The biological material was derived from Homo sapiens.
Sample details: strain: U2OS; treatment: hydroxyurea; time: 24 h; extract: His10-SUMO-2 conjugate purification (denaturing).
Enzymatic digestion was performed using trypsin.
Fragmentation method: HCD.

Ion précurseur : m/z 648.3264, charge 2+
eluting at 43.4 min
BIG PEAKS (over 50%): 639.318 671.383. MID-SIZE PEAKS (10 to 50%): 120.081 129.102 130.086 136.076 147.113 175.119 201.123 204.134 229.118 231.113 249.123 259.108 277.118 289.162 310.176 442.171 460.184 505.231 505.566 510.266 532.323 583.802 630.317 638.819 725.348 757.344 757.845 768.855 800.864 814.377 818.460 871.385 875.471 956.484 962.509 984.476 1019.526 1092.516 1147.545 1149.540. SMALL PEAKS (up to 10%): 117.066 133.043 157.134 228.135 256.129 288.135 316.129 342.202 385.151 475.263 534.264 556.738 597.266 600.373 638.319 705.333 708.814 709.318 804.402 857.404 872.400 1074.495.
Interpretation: EFGSGFPVRDGK
How sure: firm
Other contenders: -
Formula: C58H86N16O18 | Calculated mass: 1294.6306 Da | Precursor mass error: +5.9 ppm | Matched intensity: 52% | Bond coverage: 9 of 11 | Order taken from the database: P7-V8, R9-D10
Interpreted peaks: 671.383: y6; 639.318: precursor-H2O(2+); 249.123: a2; 1019.526: y10; 147.113: y1; 129.102: y1-H2O; 204.134: y2; 875.471: y8; 510.266: y10(2+); 259.108: b2-H2O; 120.081: imm. F; 583.802: y11(2+); 130.086: y1-NH3; 962.509: y9; 277.118: b2; 1149.540: b11; 1092.516: b10; 460.184: b5-H2O; 818.460: y7; 475.263: y4; 1074.495: b10-H2O; 316.129: b3-H2O